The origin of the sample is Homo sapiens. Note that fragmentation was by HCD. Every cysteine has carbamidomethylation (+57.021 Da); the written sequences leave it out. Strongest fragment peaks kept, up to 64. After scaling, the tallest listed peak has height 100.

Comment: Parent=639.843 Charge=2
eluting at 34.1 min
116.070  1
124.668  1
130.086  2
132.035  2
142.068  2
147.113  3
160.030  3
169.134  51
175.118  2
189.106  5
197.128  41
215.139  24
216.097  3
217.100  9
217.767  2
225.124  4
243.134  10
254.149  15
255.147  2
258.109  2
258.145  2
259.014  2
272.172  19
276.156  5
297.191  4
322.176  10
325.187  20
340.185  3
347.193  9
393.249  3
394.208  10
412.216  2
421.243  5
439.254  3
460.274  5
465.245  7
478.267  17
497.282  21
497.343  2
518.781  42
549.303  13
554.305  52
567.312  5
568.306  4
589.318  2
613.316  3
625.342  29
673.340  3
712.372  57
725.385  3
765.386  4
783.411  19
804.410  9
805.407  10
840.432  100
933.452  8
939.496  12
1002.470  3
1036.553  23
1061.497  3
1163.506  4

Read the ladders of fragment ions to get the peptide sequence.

Precursor at m/z 639.843 and 2+, hence neutral mass 1277.671 Da.

The y-ion series, read from the C-terminus, with a start of 19.018 (water plus a proton):
y1 175.118: +156.100 = R
y2 272.172: +97.054 = P
y4 497.282: +225.110 = a gap consistent with P + Q
y5 554.305: +57.023 = G
y6 625.342: +71.037 = A
y7 712.372: +87.030 = S
y8 783.411: +71.039 = A
y9 840.432: +57.021 = G
y10 939.496: +99.064 = V
y11 1036.553: +97.057 = P
The whole peptide (MH+) lies 242.13 above the last y ion, matching a gap consistent with E + L/I, or K + N

From the N-terminus, the b series, with one proton (1.007) as its origin:
b2 243.134: +242.127 = a gap consistent with E + L/I, or K + N
b3 340.185: +97.051 = P
b4 439.254: +99.069 = V
b? 567.312: +128.058 = a gap consistent with Q, or A + G
b? 725.385: +158.073 = a gap consistent with A + S, or G + T

Together the steps give [242.127 Da]PVGASAG[225.110 Da]PR, with each open stretch written as its mass.

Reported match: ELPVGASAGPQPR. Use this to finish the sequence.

242.127 = EL (calculated 242.127)
225.110 = PQ (calculated 225.111)
Whole peptide: calculated 1277.673 Da, measured 1277.671.

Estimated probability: 99%
Interpreted peaks: 175.118: y1, 272.172: y2, 497.282: y4, 554.305: y5, 625.342: y6, 712.372: y7, 783.411: y8, 840.432: y9, 939.496: y10, 1036.553: y11, 518.781: y11++, 243.134: b2, 340.185: b3, 439.254: b4, 567.312: b6, 725.385: b8, 255.147: y2-NH3, 225.124: b2-H2O, 322.176: b3-H2O, 421.243: b4-H2O, 478.267: b5-H2O, 549.303: b6-H2O, 215.139: a2, 169.134: PV-CO internal, 197.128: PV internal, 216.097: GAS internal, 254.149: PVG internal, 325.187: PVGA internal, 412.216: PVGAS internal